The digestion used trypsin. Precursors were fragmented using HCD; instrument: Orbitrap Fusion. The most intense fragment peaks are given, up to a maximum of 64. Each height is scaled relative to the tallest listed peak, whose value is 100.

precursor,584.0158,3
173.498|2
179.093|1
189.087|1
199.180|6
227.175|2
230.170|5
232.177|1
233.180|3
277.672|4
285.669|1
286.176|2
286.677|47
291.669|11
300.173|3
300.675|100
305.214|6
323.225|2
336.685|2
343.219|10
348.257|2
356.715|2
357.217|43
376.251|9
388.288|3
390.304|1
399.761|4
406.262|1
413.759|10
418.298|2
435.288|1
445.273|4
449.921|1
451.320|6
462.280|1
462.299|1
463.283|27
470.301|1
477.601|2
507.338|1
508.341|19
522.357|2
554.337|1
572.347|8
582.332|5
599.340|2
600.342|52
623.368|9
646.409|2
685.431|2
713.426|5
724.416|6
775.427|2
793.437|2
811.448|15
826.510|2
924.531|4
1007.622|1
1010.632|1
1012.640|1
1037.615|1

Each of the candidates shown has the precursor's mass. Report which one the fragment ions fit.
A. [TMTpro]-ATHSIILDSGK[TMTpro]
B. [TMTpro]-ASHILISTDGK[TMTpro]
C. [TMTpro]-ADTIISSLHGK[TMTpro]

Option B. How many b and y ions does each candidate match? 3 for A, 16 for B and 3 for C.

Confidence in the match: very high
Fragment assignments: {"189.087": "int. ST", "199.180": "int. IL-28", "227.175": "int. IL", "291.669": "b3-18^2", "300.675": "b3^2", "305.214": "intact tag", "348.257": "a1", "357.217": "b4^2", "376.251": "b1", "413.759": "b5^2", "435.288": "a2", "445.273": "b2-18", "451.320": "y1", "463.283": "b2", "470.301": "b6^2", "508.341": "y2", "572.347": "a3", "582.332": "b3-18", "600.342": "b3", "623.368": "y3", "685.431": "a4", "713.426": "b4", "724.416": "y4", "793.437": "y5-18", "811.448": "y5", "826.510": "b5", "924.531": "y6", "1037.615": "y7"}